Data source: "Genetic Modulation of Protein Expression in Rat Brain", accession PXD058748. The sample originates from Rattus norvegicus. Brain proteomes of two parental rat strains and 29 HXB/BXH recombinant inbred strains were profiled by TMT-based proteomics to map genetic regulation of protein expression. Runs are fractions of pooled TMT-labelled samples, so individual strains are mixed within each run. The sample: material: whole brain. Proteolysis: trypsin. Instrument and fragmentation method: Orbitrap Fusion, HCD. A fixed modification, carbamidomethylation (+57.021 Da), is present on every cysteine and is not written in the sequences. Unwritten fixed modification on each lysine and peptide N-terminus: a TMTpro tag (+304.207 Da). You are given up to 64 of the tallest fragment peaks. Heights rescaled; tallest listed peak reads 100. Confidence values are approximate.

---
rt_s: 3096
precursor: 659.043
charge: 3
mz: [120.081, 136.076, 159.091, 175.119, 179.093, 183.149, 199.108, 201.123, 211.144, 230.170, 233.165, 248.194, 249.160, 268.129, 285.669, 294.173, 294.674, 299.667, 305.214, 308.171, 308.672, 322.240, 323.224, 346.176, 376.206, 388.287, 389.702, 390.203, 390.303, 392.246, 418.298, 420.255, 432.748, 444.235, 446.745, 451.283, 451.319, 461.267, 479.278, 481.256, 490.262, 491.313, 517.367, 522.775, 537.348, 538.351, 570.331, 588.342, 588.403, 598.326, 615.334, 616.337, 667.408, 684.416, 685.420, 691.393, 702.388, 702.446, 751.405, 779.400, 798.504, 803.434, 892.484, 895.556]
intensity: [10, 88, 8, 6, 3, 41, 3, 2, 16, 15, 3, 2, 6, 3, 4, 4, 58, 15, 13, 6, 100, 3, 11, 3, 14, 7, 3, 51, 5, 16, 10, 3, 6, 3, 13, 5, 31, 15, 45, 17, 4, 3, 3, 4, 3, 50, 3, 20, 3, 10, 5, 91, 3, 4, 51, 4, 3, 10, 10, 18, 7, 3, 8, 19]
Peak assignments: imm. F 120.081, imm. Y 136.076, int(PI-CO) 183.149, int(TP) 199.108, int(LS) 201.123, int(PI) 211.144, b3-H2O++ 299.667, intact tag 305.214, b3++ 308.672, b4++ 390.203, b1 392.246, b5++ 446.745, a2 451.283, y1 451.319, b2-H2O 461.267, b2 479.278, b6-H2O++ 481.256, b6++ 490.262, y2 538.351, a3 588.342, b3-H2O 598.326, b3 616.337, y3-H2O 667.408, y3 685.420, a4 751.405, b4 779.400, y4 798.504, b5 892.484, y5 895.556
Proposed sequence: SSHYLSTPIFSK (confidence 0.99)
Elemental formula: C79[13C]14H145N17[15N]4O25 | Bonds covered: 11 of 11 | Organism: Rattus norvegicus | Order taken from the database: none